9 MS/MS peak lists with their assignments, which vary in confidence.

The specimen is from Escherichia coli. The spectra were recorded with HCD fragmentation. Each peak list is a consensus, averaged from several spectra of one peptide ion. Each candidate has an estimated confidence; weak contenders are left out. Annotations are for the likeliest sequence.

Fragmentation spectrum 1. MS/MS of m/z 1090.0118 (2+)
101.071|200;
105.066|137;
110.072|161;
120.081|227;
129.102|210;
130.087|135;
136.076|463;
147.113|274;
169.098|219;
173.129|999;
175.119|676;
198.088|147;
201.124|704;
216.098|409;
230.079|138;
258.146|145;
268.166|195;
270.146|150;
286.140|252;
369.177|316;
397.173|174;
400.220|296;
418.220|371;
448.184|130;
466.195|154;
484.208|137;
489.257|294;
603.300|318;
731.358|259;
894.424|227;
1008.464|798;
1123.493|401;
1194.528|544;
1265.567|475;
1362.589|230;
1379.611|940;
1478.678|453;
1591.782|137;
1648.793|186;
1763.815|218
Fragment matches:
- y1, 175.119
- y3, 418.220
- y4, 489.257
- y5, 603.300
- y6, 731.358
- y7, 894.424
- y8, 1008.464
- y9, 1123.493
- y10, 1194.528
- y11, 1265.567
- y12, 1379.611
- y13, 1478.678
- y15, 1648.793
- y16, 1763.815
- b2, 201.124
- y12-NH3, 1362.589
- b3-H2O, 270.146
- a2, 173.129
- int(SQ-H2O), 198.088
- int(SQ), 216.098
- int(DN), 230.079
- int(N(deam)GL), 286.140
- Q immonium, 101.071
- Y immonium, 136.076
Best candidate: SLSQN(deam)GLVNAADNYQNAGWR, probability 0.99
Modified residues: deamidation on N5 | Chemical formula: C92H139N29O33 | Matched intensity: 76% | Residues whose order the peaks leave open: S1-L2, S3-Q4, G6-L7, G18-W19

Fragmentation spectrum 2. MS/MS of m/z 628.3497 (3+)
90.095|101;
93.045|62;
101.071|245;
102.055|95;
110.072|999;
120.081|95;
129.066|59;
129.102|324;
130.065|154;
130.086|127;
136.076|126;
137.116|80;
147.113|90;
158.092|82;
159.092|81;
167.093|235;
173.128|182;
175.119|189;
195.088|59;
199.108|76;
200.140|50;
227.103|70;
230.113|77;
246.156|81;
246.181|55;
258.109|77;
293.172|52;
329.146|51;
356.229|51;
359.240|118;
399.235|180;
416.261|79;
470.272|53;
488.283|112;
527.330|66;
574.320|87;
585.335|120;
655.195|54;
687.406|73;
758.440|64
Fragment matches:
- y1, 147.113
- y2, 246.181
- y5, 574.320
- y6, 687.406
- y7, 758.440
- b3, 399.235
- b4, 527.330
- y1-H2O, 129.102
- y1-NH3, 130.086
- y3-H2O, 356.229
- Q immonium, 101.071
- E immonium, 102.055
Best candidate: RIEKLGQDNAALAEQVK, probability 0.90
Modified residues: none | Chemical formula: C80H139N25O27 | Matched intensity: 29% | Residues whose order the peaks leave open: R1-E3, L5-A10, A13-Q15

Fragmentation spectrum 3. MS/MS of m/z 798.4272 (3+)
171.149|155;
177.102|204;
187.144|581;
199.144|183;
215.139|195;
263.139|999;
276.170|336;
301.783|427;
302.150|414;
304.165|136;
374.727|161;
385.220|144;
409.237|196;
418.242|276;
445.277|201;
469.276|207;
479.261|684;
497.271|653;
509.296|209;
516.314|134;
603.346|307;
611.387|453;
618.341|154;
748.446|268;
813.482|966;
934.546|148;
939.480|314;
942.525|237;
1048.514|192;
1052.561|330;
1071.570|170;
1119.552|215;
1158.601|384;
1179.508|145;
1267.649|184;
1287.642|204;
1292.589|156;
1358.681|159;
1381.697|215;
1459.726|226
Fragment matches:
- y4, 445.277
- y5, 516.314
- y6, 603.346
- y8, 813.482
- y9, 942.525
- y10, 1071.570
- y11, 1158.601
- y12, 1287.642
- y13, 1358.681
- y14, 1459.726
- b3, 385.220
- b5, 611.387
- b6, 748.446
- b6++, 374.727
- b7++, 418.242
- b8, 934.546
- b11++, 618.341
- b17++, 939.480
- b7-H2O++, 409.237
- b9-H2O++, 509.296
- int(DLLH), 479.261
Best candidate: RLDLLHSVTAESEEPLSAGQIK, probability 0.99
Modified residues: none | Chemical formula: C103H173N29O36 | Matched intensity: 50% | Residues whose order the peaks leave open: R1-D3, P15-L16, G19-K22

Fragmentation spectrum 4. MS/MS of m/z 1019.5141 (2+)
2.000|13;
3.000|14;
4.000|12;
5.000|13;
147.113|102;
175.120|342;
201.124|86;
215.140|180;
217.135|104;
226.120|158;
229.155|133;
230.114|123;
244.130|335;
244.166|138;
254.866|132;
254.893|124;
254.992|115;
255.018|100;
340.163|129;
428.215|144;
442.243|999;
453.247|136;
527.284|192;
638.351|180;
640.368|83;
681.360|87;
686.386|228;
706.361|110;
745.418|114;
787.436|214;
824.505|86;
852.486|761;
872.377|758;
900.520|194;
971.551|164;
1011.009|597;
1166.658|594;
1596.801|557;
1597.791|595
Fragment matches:
- y1, 175.120
- y8, 872.377
- y16, 1596.801
- b4, 442.243
- b8, 824.505
- b12, 1166.658
- prec-NH3++, 1011.009
- y16 iso1, 1597.791
Best candidate: RGIDALVVIGGDGSYMGAMR, probability 0.60; else something unlisted, probability 0.40

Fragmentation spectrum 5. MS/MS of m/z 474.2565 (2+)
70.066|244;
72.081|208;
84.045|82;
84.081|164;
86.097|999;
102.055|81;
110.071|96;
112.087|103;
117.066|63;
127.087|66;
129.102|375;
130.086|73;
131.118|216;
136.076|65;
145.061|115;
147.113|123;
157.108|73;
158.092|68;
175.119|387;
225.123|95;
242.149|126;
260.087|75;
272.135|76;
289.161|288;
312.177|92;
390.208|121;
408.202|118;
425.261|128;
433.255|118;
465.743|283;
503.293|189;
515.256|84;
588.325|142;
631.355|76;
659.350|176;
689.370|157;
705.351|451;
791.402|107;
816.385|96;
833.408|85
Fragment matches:
- y1, 175.119
- y2, 289.161
- y4, 515.256
- y6, 791.402
- b3, 433.255
- b5, 659.350
- y1-H2O, 157.108
- y1-NH3, 158.092
- y2-NH3, 272.135
- a5, 631.355
- prec-NH3++, 465.743
- P immonium, 70.066
- E-H2O immonium, 84.045
- L/I immonium, 86.097
- E immonium, 102.055
- R-NH3 immonium, 112.087
- Y immonium, 136.076
Best candidate: RYLPENR, probability 0.98
Modified residues: none | Chemical formula: C41H66N14O12 | Matched intensity: 50% | Residues whose order the peaks leave open: Y2-L3, P4-E5

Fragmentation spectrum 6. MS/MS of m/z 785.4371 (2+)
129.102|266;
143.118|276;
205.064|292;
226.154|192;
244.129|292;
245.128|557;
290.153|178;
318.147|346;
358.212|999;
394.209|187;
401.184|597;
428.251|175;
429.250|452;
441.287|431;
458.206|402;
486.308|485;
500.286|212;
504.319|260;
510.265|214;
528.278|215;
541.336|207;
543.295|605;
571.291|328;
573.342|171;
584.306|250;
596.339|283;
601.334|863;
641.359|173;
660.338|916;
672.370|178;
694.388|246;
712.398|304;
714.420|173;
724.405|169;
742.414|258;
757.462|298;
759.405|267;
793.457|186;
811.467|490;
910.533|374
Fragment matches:
- y7, 660.338
- y8, 759.405
- b3, 244.129
- b7, 528.278
- b8, 641.359
- b9, 712.398
- b10, 811.467
- b11, 910.533
- y7-CH4SO, 596.339
- b7-H2O, 510.265
- b9-H2O, 694.388
- b10-H2O, 793.457
- a7, 500.286
- int(M(ox)GI), 318.147
- int(PGVM(ox)), 401.184
- int(PGVM(ox)G), 458.206
- int(PGVM(ox)GI), 571.291
Best candidate: SGVGGGILAVVPGVM(ox)GIA, probability 0.90
Modified residues: oxidation on M15 | Chemical formula: C69H120N18O21S | Matched intensity: 42% | Residues whose order the peaks leave open: S1-V3, G4-I7, P12-A18

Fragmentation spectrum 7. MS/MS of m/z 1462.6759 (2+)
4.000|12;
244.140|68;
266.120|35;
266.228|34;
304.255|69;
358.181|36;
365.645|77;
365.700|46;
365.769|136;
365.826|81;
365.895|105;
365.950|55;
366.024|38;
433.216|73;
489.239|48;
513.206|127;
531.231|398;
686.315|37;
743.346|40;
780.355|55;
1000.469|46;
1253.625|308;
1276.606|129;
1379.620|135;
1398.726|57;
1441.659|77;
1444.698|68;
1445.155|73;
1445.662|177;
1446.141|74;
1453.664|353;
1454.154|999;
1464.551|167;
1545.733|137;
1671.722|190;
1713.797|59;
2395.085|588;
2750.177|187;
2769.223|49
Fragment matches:
- y5, 489.239
- y8, 780.355
- y13, 1253.625
- y15, 1545.733
- y24, 2395.085
- b2, 244.140
- b3, 358.181
- b7, 686.315
- b8, 743.346
- b11, 1000.469
- b14, 1379.620
- b16, 1671.722
- b28, 2750.177
- b5-NH3, 513.206
- prec-H2O++, 1453.664
- prec-NH3++, 1454.154
Best candidate: RSNGDGVGGSISYEYEGFGIVGAYGAADR, probability 0.90
Modified residues: none | Chemical formula: C126H186N36O45 | Matched intensity: 62% | Residues whose order the peaks leave open: R1-S2, G4-D5, G6-V7, G9-I11, S12-E14, Y15-E16, G17-V21, G22-Y24, G25-D28

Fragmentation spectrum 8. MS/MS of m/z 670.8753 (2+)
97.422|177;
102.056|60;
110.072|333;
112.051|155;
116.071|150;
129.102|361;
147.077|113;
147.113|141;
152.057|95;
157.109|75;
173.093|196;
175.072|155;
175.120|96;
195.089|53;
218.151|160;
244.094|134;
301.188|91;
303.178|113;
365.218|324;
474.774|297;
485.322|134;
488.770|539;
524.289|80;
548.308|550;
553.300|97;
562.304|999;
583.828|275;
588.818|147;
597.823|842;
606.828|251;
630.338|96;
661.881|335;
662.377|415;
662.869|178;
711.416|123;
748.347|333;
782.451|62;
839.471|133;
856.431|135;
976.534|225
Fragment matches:
- y1, 147.113
- y2, 218.151
- y3, 365.218
- y6, 630.338
- y8, 856.431
- b4, 485.322
- b6, 711.416
- b7, 782.451
- b8, 839.471
- b9, 976.534
- b9++, 488.770
- b10++, 562.304
- b11++, 597.823
- y1-H2O, 129.102
- b10-H2O++, 553.300
- b11-H2O++, 588.818
- int(GH), 195.089
- E immonium, 102.056
- H immonium, 110.072
Best candidate: RVTKPEAGHFAK, probability 0.99
Modified residues: none | Chemical formula: C60H97N19O16 | Matched intensity: 54% | Residues whose order the peaks leave open: R1-K4, P5-E6

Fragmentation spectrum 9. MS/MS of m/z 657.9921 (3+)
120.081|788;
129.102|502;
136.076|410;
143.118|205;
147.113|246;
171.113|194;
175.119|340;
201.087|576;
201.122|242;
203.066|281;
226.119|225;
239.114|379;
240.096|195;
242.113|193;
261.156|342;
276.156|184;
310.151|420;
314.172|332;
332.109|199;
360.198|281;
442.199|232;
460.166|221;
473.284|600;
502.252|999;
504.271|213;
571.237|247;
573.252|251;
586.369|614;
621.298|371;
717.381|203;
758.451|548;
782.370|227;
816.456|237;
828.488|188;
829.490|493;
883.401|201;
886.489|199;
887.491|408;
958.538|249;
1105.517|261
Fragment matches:
- y1, 175.119
- y3, 360.198
- y4, 473.284
- y5, 586.369
- y7, 758.451
- y8, 829.490
- y9, 958.538
- b2, 203.066
- b3, 332.109
- b4, 460.166
- b5, 573.252
- int(PSQE), 442.199
- int(PSQEE), 571.237
Best candidate: SDEQLPSQEEATAILNAR, probability 0.99
Modified residues: none | Chemical formula: C81H134N24O33 | Matched intensity: 34% | Residues whose order the peaks leave open: S1-D2, P6-E9, T12-A13, N16-A17